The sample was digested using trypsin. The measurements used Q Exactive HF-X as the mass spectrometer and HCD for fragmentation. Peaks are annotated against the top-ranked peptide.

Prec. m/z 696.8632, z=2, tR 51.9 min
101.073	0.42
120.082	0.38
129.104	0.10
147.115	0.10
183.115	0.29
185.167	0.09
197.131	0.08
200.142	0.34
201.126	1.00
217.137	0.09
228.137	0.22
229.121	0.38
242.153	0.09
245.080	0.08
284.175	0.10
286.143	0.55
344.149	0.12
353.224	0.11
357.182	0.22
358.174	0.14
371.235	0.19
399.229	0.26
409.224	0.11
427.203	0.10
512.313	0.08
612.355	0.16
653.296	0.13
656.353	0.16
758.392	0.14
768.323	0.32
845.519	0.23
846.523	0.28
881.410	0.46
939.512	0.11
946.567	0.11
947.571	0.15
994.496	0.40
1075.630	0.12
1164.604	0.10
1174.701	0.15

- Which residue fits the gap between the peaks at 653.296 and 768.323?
  A gap of 115.027 fits aspartate (D), residue mass 115.027.

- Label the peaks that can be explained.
  409.224 [y3 +YAR] | 653.296 [y5 +ED] | 768.323 [y6 +D] | 881.410 [y7 +I] | 994.496 [y8 +L] | 1164.604 [y10 +GL] | 229.121 [b2 +ID] | 286.143 [b3 +G] | 399.229 [b4 +L] | 512.313 [b5 +L] | 201.126 [a2] | 371.235 [a4] | 245.080 [int. DE]

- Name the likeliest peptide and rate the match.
  IDGLLIDEDYAR
Assignment confidence: 0.99
Lower-ranked matches: none in contention

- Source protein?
  Amino acid ABC transporter substrate-binding protein (KII88_03195, A0AB35FXZ8, Leuconostoc gelidum), residues 211 to 222 (not unique: other genes encoding it, 2).